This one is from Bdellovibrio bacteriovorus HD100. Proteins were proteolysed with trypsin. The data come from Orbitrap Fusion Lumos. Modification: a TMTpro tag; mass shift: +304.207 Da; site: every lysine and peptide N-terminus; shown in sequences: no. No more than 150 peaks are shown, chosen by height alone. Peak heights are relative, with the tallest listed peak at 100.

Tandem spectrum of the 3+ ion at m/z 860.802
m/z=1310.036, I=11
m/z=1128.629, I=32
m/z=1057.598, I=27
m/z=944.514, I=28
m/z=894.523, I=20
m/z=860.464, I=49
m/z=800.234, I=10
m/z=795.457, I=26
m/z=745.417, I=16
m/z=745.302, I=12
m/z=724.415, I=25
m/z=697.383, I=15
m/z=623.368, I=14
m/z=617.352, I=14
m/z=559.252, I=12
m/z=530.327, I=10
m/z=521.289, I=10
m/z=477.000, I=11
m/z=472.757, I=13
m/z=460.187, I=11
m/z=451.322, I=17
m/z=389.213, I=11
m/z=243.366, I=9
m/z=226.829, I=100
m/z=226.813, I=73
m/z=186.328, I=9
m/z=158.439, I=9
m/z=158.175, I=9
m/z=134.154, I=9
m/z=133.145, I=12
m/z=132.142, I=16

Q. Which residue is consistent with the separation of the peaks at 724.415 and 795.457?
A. The gap comes to 71.042. The residue that fits is alanine (A), residue mass 71.037.

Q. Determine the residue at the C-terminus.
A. Lysine (K)

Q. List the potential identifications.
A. GPASQQAIAPTNM(ox)VVATGDK (confidence 99%)

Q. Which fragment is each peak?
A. y1 451.322, y3 623.368, y4 724.415, y5 795.457, y6 894.523, b3 530.327, b4 617.352, b5 745.417, b7 944.514, b8 1057.598, b9 1128.629, PTNM(ox) internal 460.187, PTNM(ox)V internal 559.252, reporter ion 132.142, reporter ion 133.145, reporter ion 134.154

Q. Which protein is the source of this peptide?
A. Putative inactivated Zn-dependent peptidase, PMBA ortholog (pmbA, Q6MPA0), residues 332 to 351.

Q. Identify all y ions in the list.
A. y1, y3, y4, y5 and y6.